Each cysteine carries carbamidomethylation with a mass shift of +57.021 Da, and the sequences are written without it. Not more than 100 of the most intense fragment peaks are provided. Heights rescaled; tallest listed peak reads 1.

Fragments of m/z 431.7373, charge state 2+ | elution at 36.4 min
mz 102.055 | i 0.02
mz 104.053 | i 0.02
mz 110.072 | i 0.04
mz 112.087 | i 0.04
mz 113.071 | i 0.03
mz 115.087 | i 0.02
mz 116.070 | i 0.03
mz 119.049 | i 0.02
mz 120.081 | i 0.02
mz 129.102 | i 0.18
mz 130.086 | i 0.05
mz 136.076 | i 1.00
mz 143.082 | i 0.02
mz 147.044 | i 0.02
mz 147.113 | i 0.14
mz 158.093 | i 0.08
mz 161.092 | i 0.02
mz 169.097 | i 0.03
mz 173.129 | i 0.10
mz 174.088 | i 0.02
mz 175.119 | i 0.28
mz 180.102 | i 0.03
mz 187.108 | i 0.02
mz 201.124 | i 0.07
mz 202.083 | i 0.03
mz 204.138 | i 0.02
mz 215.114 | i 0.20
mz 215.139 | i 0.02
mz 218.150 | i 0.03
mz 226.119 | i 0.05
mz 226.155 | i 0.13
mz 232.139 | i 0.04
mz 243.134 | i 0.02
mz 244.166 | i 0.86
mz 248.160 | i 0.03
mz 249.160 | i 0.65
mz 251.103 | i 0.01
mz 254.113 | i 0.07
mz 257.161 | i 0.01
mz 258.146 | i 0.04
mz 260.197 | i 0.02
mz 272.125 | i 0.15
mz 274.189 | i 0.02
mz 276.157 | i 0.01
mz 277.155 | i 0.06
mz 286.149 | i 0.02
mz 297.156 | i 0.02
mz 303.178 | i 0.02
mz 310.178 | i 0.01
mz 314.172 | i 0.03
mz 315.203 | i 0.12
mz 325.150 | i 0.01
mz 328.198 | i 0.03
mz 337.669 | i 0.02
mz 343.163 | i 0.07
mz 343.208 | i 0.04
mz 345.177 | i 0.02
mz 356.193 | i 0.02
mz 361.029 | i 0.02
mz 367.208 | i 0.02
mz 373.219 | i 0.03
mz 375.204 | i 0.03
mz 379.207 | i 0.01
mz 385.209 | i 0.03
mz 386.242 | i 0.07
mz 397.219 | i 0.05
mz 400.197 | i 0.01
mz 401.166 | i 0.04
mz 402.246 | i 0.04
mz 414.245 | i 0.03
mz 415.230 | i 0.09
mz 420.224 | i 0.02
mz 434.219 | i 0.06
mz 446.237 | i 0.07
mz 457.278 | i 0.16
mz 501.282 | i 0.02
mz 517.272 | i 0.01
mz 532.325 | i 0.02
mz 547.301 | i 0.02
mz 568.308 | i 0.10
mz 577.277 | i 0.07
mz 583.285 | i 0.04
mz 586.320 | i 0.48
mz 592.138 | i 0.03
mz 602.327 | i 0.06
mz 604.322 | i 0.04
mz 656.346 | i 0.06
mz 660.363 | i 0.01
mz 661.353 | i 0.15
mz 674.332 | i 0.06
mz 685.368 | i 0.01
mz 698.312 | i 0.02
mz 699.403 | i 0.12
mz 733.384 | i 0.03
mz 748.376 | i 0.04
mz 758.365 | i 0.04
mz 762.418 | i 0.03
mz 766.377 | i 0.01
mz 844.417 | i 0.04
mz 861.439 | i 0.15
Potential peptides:
1) YIEAAAPK (0.99)
Molecular formula: C40H63N9O12
Theoretical neutral mass: 861.4596 Da
Intensity explained: 60%
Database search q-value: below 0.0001
From protein: Fatty acid synthase (g.38084, A0A1B6FRX1)
Residues: 531-538
Observed mass: 861.460 Da
Order not shown by the fragments: none
Fragment matches:
m/z 102.055: E immonium
m/z 115.087: internal AA-28
m/z 129.102: y1-18
m/z 130.086: y1-17
m/z 136.076: Y immonium
m/z 143.082: internal AA
m/z 147.113: y1
m/z 169.097: internal AP
m/z 215.139: internal IE-28
m/z 226.155: y2-18
m/z 243.134: internal IE
m/z 244.166: y2
m/z 249.160: a2
m/z 254.113: internal EAA-18
m/z 272.125: internal EAA
m/z 277.155: b2
m/z 314.172: internal IEA
m/z 315.203: y3
m/z 343.163: internal EAAA
m/z 385.209: internal IEAA
m/z 386.242: y4
m/z 457.278: y5
m/z 568.308: y6-18
m/z 586.320: y6
m/z 699.403: y7

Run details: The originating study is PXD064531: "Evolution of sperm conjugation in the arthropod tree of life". The sample: organism: Cuerna striata; material: spermatostyles (pooled from several males); extract: SDS-PAGE gel slice, in-gel tryptic digest; fraction: gel slice 2. Proteins were digested with trypsin. MS used: Orbitrap Fusion Lumos.